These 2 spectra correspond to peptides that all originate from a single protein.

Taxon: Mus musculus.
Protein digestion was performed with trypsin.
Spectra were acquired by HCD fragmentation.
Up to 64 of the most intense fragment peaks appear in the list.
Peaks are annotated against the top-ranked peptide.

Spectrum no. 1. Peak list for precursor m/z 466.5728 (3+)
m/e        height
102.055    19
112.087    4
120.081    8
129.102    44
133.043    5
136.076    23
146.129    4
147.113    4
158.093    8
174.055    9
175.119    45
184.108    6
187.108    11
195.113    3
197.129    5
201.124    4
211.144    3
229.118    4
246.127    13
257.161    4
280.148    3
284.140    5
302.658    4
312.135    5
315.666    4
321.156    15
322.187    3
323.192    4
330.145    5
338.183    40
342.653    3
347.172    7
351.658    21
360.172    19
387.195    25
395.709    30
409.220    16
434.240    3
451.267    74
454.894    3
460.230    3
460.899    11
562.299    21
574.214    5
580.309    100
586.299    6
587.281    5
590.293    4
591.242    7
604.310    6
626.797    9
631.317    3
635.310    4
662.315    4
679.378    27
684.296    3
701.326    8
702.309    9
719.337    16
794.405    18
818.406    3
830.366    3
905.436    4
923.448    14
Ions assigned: 102.06: Imm-E, 112.09: Imm-R-NH3, 136.08: Imm-Y, 158.09: y1-NH3, 175.12: y1, 201.12: int. VE-CO, 229.12: int. VE, 302.66: b4++, 321.16: y2-NH3, 330.15: b2-NH3, 338.18: y2, 347.17: b2, 351.66: b5-NH3++, 360.17: b5++, 434.24: y3-NH3, 451.27: y3, 460.90: precursor-NH3+++, 562.30: y4-H2O, 580.31: y4, 586.30: b4-H2O, 587.28: b4-NH3, 591.24: int. W[+31.9898]KED, 604.31: b4, 626.80: y9-NH3++, 635.31: y9++, 679.38: y5, 701.33: b5-H2O, 702.31: b5-NH3, 719.34: b5, 794.41: y6, 818.41: b6, 905.44: y7-H2O, 923.45: y7
Peptide: KW[+31.9898]KEDVELYR, 90%

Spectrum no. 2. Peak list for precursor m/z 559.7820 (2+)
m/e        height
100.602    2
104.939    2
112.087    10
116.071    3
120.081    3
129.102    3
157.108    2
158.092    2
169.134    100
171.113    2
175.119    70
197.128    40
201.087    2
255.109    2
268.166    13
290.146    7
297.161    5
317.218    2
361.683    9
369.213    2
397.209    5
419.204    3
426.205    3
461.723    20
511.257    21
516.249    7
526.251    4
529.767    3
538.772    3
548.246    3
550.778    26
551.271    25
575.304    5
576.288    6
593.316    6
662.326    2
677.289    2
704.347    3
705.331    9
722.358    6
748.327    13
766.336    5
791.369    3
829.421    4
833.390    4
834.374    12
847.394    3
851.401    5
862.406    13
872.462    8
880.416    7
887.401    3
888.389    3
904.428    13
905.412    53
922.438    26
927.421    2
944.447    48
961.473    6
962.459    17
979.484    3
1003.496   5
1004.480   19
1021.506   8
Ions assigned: 112.09: Imm-R-NH3, 120.08: Imm-F, 157.11: y1-H2O, 158.09: y1-NH3, 169.13: a2, 171.11: int. VA, 175.12: y1, 197.13: b2, 201.09: int. AE, 268.17: b3, 290.15: y2, 297.16: y4++, 361.68: y5++, 369.21: a4, 397.21: b4, 419.20: int. FRD, 426.21: y6++, 461.72: y7++, 511.26: y8++, 526.25: b5, 548.25: int. EFRD, 550.78: precursor-H2O++, 551.27: precursor-NH3++, 575.30: y4-H2O, 576.29: y4-NH3, 593.32: y4, 704.35: y5-H2O, 705.33: y5-NH3, 722.36: y5, 829.42: b7, 833.39: y6-H2O, 834.37: y6-NH3, 851.40: y6, 904.43: y7-H2O, 905.41: y7-NH3, 922.44: y7, 927.42: b8-NH3, 944.45: b8, 1003.50: y8-H2O, 1004.48: y8-NH3, 1021.51: y8
Peptide: PVAEEFRDR, 99%

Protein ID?
Apolipoprotein A-I (Apoa1, Q00623).

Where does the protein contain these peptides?
KWKEDVELYR (130-139), PVAEEFRDR (166-174).

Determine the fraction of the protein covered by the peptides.
Sequence coverage is 7% (19 of 264 residues).